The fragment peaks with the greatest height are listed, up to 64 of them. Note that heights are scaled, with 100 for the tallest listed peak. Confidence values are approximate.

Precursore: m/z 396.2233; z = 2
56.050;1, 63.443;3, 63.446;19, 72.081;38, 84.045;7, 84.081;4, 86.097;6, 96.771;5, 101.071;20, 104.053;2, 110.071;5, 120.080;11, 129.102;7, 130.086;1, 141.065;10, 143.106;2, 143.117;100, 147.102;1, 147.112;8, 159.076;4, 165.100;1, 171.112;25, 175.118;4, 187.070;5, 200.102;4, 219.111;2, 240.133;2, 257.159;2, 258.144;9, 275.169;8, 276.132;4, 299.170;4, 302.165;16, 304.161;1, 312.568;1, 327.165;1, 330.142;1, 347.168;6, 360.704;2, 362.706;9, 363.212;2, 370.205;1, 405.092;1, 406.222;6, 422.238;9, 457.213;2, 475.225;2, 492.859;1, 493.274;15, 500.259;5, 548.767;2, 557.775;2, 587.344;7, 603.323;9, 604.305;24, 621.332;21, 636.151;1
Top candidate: AVQAFQK (99%)
Modifications: none; Elemental formula: C36H58N10O10; Matched intensity: 71%; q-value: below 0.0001
Peak assignments: a2 143.117; immonium V 72.081; b2 171.112; y5-NH3 604.305; y5 621.332; immonium Q 101.071; y4 493.274; immonium F 120.080; y3 422.238; y2-NH3 258.144; y1 147.112; y2 275.169; y1-H2O 129.102; immonium Q-NH3 84.045; int QAF 347.168; b3 299.170; int FQ 276.132; int QA 200.102; immonium K-NH3 84.081; y2-H2O 257.159; int QAFQ 475.225; y6^2+ 360.704; int AF 219.111; y1-NH3 130.086; b4 370.205

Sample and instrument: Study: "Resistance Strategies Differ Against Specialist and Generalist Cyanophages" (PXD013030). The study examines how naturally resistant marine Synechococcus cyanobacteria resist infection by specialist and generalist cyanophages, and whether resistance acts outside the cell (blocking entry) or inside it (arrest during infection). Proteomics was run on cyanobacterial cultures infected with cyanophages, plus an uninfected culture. Protein cleavage by trypsin. Recorded with HCD fragmentation (instrument: Q Exactive).